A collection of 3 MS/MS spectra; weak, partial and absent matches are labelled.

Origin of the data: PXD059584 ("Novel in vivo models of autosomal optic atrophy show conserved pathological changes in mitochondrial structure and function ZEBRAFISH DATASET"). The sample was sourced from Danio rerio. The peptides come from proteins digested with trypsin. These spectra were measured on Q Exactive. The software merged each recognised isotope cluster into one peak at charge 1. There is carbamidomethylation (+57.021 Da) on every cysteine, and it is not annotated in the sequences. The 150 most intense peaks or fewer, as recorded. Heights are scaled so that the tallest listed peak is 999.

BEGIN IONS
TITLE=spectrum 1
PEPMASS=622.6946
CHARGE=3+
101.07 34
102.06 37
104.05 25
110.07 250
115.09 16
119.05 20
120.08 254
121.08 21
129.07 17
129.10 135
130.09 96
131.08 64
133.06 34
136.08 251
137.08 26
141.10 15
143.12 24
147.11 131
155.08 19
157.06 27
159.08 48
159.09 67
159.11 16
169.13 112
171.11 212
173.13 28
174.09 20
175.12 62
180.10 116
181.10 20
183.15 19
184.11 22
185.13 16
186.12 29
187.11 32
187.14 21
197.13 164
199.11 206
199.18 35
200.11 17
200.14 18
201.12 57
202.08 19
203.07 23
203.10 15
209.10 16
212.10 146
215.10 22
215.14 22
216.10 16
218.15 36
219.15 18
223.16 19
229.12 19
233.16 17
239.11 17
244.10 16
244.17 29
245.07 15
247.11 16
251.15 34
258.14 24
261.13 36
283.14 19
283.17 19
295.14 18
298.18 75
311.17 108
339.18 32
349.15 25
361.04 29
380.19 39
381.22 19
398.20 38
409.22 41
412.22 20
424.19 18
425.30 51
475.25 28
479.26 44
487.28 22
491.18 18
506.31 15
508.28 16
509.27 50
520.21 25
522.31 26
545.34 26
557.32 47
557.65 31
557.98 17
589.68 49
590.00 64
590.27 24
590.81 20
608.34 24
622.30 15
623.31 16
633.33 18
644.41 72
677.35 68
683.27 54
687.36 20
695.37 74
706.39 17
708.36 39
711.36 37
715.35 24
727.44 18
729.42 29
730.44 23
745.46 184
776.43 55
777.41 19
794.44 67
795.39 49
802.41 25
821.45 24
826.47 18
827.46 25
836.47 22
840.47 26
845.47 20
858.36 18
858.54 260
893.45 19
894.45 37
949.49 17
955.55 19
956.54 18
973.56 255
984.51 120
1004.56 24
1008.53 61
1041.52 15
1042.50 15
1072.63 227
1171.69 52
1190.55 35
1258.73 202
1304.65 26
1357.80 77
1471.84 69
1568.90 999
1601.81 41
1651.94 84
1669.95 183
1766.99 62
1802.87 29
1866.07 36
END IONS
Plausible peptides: none found

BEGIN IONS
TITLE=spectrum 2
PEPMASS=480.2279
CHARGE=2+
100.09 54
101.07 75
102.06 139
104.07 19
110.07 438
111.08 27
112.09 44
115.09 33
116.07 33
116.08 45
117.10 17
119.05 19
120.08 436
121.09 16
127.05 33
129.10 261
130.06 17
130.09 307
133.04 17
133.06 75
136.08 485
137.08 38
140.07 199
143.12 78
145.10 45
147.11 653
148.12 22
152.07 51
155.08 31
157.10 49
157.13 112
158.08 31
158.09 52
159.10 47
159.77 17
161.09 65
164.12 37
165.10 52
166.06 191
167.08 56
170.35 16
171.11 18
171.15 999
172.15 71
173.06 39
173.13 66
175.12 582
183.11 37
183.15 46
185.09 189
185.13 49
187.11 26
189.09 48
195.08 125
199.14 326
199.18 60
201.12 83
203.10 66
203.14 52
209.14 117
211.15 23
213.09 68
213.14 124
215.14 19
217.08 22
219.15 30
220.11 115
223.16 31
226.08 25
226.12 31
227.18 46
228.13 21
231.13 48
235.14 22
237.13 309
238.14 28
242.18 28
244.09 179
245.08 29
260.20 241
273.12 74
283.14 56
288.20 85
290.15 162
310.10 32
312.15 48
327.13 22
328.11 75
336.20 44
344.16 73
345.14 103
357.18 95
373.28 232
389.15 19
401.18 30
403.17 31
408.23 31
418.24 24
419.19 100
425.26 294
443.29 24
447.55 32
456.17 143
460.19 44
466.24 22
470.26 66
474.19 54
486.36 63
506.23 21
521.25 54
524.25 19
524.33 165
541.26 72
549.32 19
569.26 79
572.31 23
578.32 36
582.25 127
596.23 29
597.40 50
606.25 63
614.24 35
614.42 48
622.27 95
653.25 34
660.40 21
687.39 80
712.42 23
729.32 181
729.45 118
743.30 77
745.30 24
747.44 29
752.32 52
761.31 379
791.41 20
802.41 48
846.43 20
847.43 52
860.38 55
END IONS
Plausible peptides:
  VVFCCFK 0.55
Fragment matches: 171.15 [a2], 147.11 [y1], 120.08 [immonium F], 761.31 [y5], 199.14 [b2], 130.09 [y1-NH3], 129.10 [y1-H2O], 172.15 [a2 isotope], 860.38 [y6], 614.24 [y4], 148.12 [y1 isotope], 133.04 [immonium C(cam)], 121.09 [immonium F isotope]

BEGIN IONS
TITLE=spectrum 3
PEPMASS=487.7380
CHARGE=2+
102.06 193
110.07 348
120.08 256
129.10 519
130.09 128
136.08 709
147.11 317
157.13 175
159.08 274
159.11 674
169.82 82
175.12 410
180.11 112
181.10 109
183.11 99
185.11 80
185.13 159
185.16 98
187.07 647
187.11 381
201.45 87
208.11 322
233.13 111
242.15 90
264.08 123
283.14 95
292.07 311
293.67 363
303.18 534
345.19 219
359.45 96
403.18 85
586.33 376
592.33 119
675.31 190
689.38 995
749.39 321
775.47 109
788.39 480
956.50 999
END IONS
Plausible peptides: unknown